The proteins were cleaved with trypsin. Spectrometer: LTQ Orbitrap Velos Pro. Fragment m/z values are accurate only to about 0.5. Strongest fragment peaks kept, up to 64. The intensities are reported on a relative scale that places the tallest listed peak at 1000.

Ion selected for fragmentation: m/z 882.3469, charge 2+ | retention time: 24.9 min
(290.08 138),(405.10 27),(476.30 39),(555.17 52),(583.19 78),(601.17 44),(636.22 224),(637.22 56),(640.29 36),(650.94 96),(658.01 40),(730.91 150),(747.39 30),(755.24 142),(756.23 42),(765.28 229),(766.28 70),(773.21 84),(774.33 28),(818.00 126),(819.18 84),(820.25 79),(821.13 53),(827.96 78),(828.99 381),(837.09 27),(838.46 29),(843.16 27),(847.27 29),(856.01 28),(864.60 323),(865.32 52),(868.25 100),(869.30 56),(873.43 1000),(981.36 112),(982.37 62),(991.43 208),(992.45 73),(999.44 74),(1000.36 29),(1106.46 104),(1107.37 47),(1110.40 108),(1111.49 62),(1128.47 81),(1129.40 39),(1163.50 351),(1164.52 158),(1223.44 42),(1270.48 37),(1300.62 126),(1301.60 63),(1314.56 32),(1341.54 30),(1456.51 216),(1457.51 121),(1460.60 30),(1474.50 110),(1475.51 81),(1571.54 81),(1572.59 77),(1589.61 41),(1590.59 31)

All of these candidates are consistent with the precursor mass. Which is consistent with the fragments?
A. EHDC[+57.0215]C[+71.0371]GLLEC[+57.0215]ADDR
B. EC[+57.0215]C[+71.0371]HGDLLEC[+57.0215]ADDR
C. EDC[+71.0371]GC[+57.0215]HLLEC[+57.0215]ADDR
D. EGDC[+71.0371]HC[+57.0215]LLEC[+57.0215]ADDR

B, sequence EC[+57.0215]C[+71.0371]HGDLLEC[+57.0215]ADDR. Per candidate, the matched b and y ions number 12 for A, 18 for B, 12 for C and 12 for D.

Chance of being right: 0.90
Ion assignments: [(873.43, "precursor-H2O++"), (1163.50, "y10"), (765.28, "y6"), (636.22, "y5"), (1456.51, "b12-H2O"), (991.43, "y8"), (1164.52, "y10 isotope"), (755.24, "b6-H2O"), (290.08, "b2 or y2"), (1300.62, "y11"), (818.00, "y13++"), (981.36, "b8-H2O"), (1474.50, "b12 or y12"), (1110.40, "b9-H2O"), (1106.46, "y9"), (868.25, "b7-H2O"), (650.94, "y11++"), (773.21, "b6"), (1571.54, "b13-H2O"), (1128.47, "b9"), (583.19, "b4-H2O"), (1572.59, "b13-H2O isotope"), (999.44, "b8"), (992.45, "y8 isotope"), (766.28, "y6 isotope"), (1301.60, "y11 isotope"), (1111.49, "b9-H2O isotope"), (637.22, "y5 isotope"), (1107.37, "y9 isotope"), (601.17, "b4"), (1589.61, "b13"), (1129.40, "b9 isotope"), (476.30, "y4"), (1270.48, "b10-H2O"), (640.29, "b5-H2O"), (1590.59, "b13 isotope"), (747.39, "y6-H2O"), (1341.54, "b11-H2O"), (1000.36, "b8 isotope"), (774.33, "b6 isotope"), (405.10, "y3")]